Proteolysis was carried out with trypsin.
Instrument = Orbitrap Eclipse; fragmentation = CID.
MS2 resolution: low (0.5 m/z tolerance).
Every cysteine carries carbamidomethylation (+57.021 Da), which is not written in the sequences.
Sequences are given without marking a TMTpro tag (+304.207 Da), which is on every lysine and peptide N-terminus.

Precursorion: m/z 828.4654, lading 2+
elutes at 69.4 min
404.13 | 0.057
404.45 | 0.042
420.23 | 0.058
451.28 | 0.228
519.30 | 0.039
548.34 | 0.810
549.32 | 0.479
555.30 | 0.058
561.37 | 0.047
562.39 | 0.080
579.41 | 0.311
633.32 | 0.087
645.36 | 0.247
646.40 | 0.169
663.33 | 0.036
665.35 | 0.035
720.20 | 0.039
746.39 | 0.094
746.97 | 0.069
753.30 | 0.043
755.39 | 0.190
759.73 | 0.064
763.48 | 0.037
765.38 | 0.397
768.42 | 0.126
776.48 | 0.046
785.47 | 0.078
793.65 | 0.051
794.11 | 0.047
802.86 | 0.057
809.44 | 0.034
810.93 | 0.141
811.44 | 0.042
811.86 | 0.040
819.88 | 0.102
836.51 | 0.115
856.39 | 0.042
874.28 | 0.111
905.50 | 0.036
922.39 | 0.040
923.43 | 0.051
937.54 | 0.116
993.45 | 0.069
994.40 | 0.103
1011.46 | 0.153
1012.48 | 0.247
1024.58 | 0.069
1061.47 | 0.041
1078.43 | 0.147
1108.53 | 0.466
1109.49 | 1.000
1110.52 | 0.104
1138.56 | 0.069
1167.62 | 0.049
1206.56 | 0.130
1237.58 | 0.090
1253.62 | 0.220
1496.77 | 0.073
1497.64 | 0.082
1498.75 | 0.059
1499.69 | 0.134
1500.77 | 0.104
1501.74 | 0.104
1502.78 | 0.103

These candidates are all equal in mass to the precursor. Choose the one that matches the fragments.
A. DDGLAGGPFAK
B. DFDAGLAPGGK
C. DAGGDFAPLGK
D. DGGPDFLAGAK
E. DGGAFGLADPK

Option: E; peptide: DGGAFGLADPK. b and y ions matched in the spectrum: 4 for A, 5 for B, 6 for C, 6 for D and 9 for E.

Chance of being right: 99%
Fragment annotation: [(548.34, "y2"), (1108.53, "b9"), (645.36, "y3-H2O"), (451.28, "y1"), (993.45, "b8"), (420.23, "b1"), (922.39, "b7"), (663.33, "y3"), (809.44, "b6")]